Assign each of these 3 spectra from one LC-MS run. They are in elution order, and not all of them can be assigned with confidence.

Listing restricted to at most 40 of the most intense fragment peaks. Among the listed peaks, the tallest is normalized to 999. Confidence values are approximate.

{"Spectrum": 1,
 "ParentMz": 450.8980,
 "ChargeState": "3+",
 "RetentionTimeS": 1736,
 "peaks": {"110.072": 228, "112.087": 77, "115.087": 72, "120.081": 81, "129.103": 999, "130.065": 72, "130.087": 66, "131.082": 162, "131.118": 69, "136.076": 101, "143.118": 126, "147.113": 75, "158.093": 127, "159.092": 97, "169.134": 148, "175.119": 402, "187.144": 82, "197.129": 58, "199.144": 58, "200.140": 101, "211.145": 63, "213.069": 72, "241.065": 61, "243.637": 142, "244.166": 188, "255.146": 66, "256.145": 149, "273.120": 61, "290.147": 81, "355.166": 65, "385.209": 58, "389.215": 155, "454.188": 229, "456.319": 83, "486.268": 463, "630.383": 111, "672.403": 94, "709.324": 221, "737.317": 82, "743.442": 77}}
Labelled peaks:
* 112.087 = Imm-R-17
* 158.093 = y1-17
* 159.092 = Imm-W
* 175.119 = y1
* 213.069 = a2
* 241.065 = b2
* 243.637 = y4(2+)
* 273.120 = y2-17
* 290.147 = y2
* 389.215 = y3
* 454.188 = b4
* 486.268 = y4
* 709.324 = a6
* 737.317 = b6
Candidates:
- C(pyrocam)PGRPWKPVDR (70%)

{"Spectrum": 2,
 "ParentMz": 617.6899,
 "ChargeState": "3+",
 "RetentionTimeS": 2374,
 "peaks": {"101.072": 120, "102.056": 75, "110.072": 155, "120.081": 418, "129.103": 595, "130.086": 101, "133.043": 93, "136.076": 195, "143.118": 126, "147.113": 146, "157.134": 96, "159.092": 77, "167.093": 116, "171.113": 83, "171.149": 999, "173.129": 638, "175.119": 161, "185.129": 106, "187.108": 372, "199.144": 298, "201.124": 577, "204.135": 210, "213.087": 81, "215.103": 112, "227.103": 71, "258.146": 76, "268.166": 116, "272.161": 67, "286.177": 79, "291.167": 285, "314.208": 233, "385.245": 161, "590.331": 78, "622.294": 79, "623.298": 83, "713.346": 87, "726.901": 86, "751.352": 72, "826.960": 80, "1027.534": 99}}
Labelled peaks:
* 101.072 = Imm-Q
* 110.072 = Imm-H
* 129.103 = y1-18
* 130.086 = y1-17
* 147.113 = y1
* 157.134 = internal LA-28
* 159.092 = Imm-W
* 171.149 = a2
* 173.129 = internal SI-28
* 185.129 = internal LA
* 187.108 = y2-17
* 199.144 = b2
* 201.124 = internal SI
* 204.135 = y2
* 258.146 = internal LSG
* 268.166 = b3-18
* 286.177 = b3
* 291.167 = y3
* 314.208 = internal SIL
* 385.245 = internal SILA
* 590.331 = y5
* 726.901 = y12(2+)
* 826.960 = y14(2+)
* 1027.534 = y8
Candidates:
- VVSILAIQH(cam)KDWLSGK (45%)
- VVSILAIQHK(cam)DWLSGK (20%)
- VVSILAIQHKD(cam)WLSGK (10%)

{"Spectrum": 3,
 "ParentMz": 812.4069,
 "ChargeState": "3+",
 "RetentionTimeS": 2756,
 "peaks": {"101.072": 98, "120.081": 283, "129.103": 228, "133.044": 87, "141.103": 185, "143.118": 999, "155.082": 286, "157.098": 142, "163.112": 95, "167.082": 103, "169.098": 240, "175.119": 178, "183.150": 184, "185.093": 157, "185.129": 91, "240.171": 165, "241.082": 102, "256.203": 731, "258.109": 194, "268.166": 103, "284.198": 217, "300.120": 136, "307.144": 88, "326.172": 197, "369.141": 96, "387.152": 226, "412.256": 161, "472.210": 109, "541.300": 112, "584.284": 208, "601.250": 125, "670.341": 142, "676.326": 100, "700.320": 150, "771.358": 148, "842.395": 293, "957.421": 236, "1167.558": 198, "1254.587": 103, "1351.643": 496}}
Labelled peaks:
* 101.072 = Imm-Q
* 120.081 = Imm-F
* 133.044 = Imm-C(cam)
* 143.118 = a1
* 155.082 = internal PG
* 157.098 = internal PS-28
* 167.082 = internal PS-18
* 175.119 = y1
* 185.093 = internal PS
* 256.203 = a2
* 258.109 = internal QE
* 268.166 = internal PGI
* 284.198 = b2
* 326.172 = internal PLD
* 369.141 = internal QEE-18
* 387.152 = internal QEE
* 412.256 = b3
* 472.210 = y3
* 541.300 = b4
* 584.284 = y10(2+)
* 601.250 = y4
* 670.341 = b5
* 676.326 = y12(2+)
* 700.320 = y5
* 771.358 = y6
* 842.395 = y7
* 957.421 = y8
* 1167.558 = y10
* 1254.587 = y11
* 1351.643 = y12
Candidates:
- (cam)-LLQEEFPGIPSPLDAAVEC(cam)HR (75%)

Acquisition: Derived from Equus caballus. The sample: material: synovial fluid; extract: native (no depletion). For digestion, trypsin was used. Data were collected on Q Exactive.